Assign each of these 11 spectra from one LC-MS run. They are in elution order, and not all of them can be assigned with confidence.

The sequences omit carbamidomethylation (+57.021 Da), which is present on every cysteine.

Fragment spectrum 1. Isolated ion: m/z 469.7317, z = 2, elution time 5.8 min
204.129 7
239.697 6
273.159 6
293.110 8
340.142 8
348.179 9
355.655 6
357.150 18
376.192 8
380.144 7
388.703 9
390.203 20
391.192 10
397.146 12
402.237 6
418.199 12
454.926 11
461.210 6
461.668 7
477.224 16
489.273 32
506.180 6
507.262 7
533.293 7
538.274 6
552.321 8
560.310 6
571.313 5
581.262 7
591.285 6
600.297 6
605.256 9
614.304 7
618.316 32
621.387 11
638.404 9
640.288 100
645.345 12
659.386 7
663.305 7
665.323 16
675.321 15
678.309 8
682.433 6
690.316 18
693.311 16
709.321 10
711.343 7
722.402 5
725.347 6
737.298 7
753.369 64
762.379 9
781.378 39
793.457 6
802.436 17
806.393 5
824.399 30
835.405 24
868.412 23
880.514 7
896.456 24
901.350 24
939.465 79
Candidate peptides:
1) NALYESNK (prob. 95%)
Share of listed intensity explained: 27%; Protein match: HIG1 domain-containing protein (PDIGIT_LOCUS3996, A0A9W4XGN4); Observed mass: 937.449 Da
Peak identities:
| m/z | ion |
|---|---|
| 348.179 | y3 |
| 380.144 | int(YES) |
| 461.210 | precursor-NH3^2+ |
| 477.224 | y4 |
| 591.285 | b5 |
| 640.288 | y5 |
| 678.309 | b6 |
| 753.369 | y6 |
| 806.393 | y7-H2O |
| 824.399 | y7 |

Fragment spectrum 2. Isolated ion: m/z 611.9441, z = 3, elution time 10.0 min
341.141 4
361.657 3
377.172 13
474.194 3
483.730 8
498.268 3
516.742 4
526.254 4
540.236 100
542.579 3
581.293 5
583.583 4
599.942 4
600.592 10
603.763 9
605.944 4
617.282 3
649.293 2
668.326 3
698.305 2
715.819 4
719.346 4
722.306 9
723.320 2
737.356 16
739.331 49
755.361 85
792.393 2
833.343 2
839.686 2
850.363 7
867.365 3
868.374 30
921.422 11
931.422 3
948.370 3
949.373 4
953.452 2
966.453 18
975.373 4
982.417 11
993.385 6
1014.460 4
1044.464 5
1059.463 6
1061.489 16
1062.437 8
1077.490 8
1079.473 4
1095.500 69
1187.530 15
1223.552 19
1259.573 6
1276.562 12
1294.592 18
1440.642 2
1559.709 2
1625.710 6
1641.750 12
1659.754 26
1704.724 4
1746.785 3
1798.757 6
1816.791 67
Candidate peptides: not identified
Observed mass: 1832.810 Da

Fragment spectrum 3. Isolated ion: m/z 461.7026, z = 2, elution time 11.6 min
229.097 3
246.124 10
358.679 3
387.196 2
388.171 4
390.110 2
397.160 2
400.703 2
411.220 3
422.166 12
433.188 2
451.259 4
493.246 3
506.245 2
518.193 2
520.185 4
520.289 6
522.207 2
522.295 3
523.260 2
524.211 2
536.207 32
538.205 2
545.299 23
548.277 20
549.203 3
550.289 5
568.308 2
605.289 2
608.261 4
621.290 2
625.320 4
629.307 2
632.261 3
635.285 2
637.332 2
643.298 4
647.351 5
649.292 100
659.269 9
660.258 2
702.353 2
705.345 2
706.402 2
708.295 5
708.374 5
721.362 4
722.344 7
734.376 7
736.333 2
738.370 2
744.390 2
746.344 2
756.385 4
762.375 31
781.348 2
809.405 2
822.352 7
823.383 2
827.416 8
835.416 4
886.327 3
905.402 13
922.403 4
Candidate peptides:
1) CLLNCDK (prob. 50%)
2) other (prob. 50%)
Observed mass: 921.391 Da
Peak identities:
| m/z | ion |
|---|---|
| 246.124 | a2 |
| 390.110 | int(NCD) |
| 422.166 | y3 |
| 518.193 | y4-H2O |
| 536.207 | y4 |
| 632.261 | y5-NH3 |
| 649.292 | y5 |
| 762.375 | y6 |

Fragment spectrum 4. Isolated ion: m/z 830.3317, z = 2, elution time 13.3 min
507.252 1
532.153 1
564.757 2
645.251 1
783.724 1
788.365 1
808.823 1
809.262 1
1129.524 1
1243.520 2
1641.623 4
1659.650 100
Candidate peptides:
1) DDGEDPQDFTNHGGR (prob. 40%)
2) other (prob. 60%)
Observed mass: 1658.649 Da
Peak identities:
| m/z | ion |
|---|---|
| 532.153 | b5 |
| 564.757 | y10^2+ |
| 788.365 | y7 |

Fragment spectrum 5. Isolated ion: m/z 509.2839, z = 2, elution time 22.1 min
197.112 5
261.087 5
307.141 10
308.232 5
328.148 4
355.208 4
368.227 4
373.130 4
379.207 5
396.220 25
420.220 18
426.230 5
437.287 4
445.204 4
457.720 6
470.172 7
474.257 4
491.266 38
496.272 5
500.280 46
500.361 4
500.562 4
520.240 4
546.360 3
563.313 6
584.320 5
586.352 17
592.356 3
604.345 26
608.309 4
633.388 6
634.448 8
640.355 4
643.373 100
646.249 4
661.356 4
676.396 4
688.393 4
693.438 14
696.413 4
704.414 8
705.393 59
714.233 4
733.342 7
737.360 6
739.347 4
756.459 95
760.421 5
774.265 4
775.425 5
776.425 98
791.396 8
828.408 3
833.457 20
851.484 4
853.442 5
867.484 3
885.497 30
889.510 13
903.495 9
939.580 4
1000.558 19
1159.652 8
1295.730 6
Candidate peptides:
1) QLATIALCK (prob. 99%)
Share of listed intensity explained: 39%; Protein match: Phosphatidic acid phosphatase type 2/haloperoxidase domain-containing protein (PDIGIT_LOCUS8780, A0A9W4UGS6); Observed mass: 1016.553 Da
Peak identities:
| m/z | ion |
|---|---|
| 307.141 | y2 |
| 396.220 | b4-H2O |
| 420.220 | y3 |
| 491.266 | y4 |
| 500.280 | precursor-H2O^2+ |
| 604.345 | y5 |
| 705.393 | y6 |
| 776.425 | y7 |
| 853.442 | b8-H2O |
| 889.510 | y8 |

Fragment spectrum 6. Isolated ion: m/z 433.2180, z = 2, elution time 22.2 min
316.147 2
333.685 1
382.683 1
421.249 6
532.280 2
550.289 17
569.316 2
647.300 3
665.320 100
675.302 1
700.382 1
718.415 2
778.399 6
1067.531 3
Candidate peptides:
1) SLDEFVR (prob. 95%)
Share of listed intensity explained: 92%; Protein match: Glycine cleavage system P protein (PDIGIT_LOCUS13125, A0A9W4UR72); Observed mass: 864.421 Da
Peak identities:
| m/z | ion |
|---|---|
| 316.147 | b3 |
| 421.249 | y3 |
| 532.280 | y4-H2O |
| 550.289 | y4 |
| 647.300 | y5-H2O |
| 665.320 | y5 |
| 778.399 | y6 |

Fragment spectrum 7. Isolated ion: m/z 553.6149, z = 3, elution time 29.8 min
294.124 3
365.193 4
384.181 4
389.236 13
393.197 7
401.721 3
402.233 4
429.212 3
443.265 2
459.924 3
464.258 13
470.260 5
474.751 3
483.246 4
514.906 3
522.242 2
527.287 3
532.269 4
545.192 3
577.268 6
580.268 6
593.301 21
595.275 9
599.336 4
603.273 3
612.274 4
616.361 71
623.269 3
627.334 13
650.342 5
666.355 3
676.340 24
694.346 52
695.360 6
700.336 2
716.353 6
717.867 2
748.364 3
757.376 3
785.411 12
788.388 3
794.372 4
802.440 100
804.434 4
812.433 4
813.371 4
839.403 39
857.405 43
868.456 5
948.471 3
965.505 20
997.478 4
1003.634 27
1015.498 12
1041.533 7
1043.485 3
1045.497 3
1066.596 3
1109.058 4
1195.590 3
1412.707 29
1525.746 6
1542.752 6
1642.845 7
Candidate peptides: unassigned
Observed mass: 1657.823 Da

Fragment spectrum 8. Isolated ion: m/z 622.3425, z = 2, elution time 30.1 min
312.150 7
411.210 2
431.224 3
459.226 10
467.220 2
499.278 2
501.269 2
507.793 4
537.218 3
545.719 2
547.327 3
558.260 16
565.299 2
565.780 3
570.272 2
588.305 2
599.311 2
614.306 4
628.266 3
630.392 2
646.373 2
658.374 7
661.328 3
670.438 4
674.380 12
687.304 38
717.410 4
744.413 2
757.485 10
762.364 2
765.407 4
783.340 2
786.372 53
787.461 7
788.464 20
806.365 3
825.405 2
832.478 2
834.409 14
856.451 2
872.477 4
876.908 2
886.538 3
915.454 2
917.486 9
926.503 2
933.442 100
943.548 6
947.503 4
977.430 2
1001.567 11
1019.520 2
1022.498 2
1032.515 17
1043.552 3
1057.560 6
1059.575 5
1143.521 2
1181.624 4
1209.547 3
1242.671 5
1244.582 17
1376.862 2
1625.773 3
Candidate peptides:
1) ELDVLQNTLAK (prob. 60%)
2) other (prob. 40%)
Observed mass: 1242.670 Da
Peak identities:
| m/z | ion |
|---|---|
| 674.380 | y6 |
| 787.461 | y7 |
| 886.538 | y8 |
| 1001.567 | y9 |

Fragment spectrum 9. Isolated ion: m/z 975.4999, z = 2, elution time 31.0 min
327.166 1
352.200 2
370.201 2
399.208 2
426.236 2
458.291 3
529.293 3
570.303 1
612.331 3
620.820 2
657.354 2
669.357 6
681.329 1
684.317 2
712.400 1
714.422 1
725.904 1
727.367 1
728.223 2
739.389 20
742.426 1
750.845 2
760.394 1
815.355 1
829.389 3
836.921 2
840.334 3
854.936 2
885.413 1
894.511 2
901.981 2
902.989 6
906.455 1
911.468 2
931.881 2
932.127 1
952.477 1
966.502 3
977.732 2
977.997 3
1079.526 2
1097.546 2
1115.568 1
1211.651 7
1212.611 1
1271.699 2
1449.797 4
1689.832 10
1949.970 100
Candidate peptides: unknown
Observed mass: 1948.985 Da

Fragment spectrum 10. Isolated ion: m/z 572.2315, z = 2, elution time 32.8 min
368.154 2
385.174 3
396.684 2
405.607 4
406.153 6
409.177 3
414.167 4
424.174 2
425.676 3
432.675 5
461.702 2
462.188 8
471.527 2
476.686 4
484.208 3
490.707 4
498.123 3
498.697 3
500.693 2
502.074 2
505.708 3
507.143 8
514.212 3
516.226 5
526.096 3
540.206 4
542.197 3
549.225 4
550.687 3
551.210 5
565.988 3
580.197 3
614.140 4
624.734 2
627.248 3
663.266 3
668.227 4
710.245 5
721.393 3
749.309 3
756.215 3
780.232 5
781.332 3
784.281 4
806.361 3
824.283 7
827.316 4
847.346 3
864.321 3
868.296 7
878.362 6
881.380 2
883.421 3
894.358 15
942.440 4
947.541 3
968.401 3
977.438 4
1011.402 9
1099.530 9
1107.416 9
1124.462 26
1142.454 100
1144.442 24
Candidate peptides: unidentified
Observed mass: 1142.448 Da

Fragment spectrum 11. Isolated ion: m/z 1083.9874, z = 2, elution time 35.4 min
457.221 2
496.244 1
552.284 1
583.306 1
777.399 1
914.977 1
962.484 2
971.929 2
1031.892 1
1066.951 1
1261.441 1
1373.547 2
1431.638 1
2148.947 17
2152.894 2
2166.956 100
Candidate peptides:
1) QPILDDIIDDDDSDTYSAR (prob. 50%)
2) other (prob. 50%)
Observed mass: 2165.960 Da
Peak identities:
| m/z | ion |
|---|---|
| 496.244 | y4 |
| 777.399 | b7-H2O |
| 2166.956 | precursor |

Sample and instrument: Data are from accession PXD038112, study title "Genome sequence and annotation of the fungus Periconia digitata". Sample species: Periconia digitata. The sample: strain: Y3 (CNCM I-4278); material: mycelium. Protease for the digest: trypsin. Recorded on timsTOF Pro.